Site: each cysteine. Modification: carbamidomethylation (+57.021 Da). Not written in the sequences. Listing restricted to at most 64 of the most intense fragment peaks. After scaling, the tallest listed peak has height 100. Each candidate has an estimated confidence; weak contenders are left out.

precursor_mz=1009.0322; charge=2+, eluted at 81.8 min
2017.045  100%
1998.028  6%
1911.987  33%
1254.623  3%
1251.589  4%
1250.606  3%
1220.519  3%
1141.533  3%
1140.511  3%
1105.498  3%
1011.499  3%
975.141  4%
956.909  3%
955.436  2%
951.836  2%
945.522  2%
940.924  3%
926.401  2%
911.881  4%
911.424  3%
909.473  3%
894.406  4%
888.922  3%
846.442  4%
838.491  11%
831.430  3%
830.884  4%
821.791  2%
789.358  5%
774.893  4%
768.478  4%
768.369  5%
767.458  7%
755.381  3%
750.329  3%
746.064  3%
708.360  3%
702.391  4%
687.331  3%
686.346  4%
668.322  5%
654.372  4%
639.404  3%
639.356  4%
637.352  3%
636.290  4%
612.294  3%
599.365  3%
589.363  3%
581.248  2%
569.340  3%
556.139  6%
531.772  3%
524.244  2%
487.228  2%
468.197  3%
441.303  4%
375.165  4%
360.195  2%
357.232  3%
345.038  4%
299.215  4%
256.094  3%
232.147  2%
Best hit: LLELQGIANTTLEM(ox)VAER
Confidence in the match: probable
Chemical formula: C86H149N23O30S
Theoretical neutral mass: 2016.0561 Da
Precursor error: -3.1 ppm
Matched intensity: 40%
Protein match: HTH-type transcriptional regulator YjdC (yjdC, P0ACU7)
Protein positions: 13-30
Protein's organism: Escherichia coli
Precursor neutral mass: 2016.050 Da
Order taken from the database: L1-E3, Q5-G6, N9-L12, E13-R18
Labelled peaks: 2017.045 precursor, 838.491 b8, 767.458 b7, 774.893 y14++, 654.372 b6, 686.346 y6-CH4SO, 1250.606 y11, 637.352 b6-NH3, 750.329 y6, 831.430 y15++

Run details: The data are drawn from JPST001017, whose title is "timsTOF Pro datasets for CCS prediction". The sample originates from Escherichia coli. Sample conditions: run type: fraction series; extract: tryptic digest, SCX StageTip fractionation; fraction: SCX fraction 1. The digesting enzyme was trypsin. Measured on timsTOF Pro.